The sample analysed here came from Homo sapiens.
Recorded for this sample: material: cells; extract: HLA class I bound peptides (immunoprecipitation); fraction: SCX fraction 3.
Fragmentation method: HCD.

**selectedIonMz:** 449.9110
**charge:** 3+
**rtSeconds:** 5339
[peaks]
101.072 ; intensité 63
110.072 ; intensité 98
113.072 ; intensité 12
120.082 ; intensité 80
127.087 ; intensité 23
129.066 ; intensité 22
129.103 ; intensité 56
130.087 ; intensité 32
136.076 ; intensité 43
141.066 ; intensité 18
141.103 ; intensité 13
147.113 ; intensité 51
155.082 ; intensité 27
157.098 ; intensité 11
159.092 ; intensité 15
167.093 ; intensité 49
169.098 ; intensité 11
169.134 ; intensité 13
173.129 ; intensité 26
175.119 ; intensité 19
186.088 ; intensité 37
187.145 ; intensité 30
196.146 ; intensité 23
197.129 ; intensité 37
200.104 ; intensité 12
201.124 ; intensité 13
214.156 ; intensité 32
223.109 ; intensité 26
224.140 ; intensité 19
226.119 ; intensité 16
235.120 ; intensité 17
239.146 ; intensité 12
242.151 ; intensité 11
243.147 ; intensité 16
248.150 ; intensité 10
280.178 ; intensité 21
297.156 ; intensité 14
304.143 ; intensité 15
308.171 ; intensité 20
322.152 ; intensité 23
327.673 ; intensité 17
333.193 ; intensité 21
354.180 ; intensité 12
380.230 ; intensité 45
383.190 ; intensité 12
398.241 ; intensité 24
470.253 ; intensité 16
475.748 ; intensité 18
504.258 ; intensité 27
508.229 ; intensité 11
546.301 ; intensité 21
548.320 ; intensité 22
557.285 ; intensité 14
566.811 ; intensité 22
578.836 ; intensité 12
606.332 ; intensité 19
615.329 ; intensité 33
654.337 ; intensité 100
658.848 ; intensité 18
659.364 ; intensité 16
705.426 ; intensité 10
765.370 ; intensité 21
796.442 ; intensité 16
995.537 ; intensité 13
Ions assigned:
| m/z | ion |
|---|---|
| 147.11 | y1 |
| 333.19 | y2 |
| 470.25 | y3 |
| 557.29 | y4 |
| 654.34 | y5 |
| 327.67 | y5++ |
| 475.75 | y8++ |
| 504.26 | y9++ |
| 242.15 | b2 |
| 398.24 | b4 |
| 129.10 | y1-H2O |
| 130.09 | y1-NH3 |
| 765.37 | y6-NH3 |
| 383.19 | y6-NH3++ |
| 224.14 | b2-H2O |
| 380.23 | b4-H2O |
| 548.32 | b6-H2O |
| 101.07 | a1 |
| 214.16 | a2 |
| 127.09 | internal GP-CO |
| 141.10 | internal PA-CO |
| 155.08 | internal GP |
| 157.10 | internal VG |
| 169.10 | internal PA |
| 200.10 | internal AQ |
| 226.12 | internal QP |
| 297.16 | internal PAQ |
| 304.14 | internal PSH-H2O |
| 322.15 | internal PSH |
| 354.18 | internal GPAQ |
| 508.23 | internal PSHW |
| 110.07 | imm H |
| 159.09 | imm W |
Peptide call: QLVGPAQPSHWK
ID confidence: confident
Elemental formula: C62H94N18O16
Explained intensity: 55%
Backbone bonds with an ion: 8 of 11
Organism: Homo sapiens
Order not fixed by the main ion series: Q1-L2, P5-Q7